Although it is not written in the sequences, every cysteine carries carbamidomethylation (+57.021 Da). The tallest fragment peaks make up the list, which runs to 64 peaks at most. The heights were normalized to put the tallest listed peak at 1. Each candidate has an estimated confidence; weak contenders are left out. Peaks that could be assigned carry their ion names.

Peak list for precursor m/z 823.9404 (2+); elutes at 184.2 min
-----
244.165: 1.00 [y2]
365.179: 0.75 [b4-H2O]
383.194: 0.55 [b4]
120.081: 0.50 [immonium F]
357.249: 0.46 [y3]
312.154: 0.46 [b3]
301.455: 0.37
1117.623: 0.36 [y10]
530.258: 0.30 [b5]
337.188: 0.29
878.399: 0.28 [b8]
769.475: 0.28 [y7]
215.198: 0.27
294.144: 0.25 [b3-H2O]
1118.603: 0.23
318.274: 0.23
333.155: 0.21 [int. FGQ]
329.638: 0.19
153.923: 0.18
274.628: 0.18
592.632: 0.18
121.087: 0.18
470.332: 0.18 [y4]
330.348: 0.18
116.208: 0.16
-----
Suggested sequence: [Gln->pyro-Glu]-QLSAFGQYVAEILPK, 0.99
Formula: C78H119N17O22 | Monoisotopic mass: 1645.8716 Da | Precursor error: -3.2 ppm | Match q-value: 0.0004

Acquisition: The sample is from Sus scrofa domesticus. Protein cleavage by trypsin. Spectra from Q Exactive HF, fragmentation method HCD.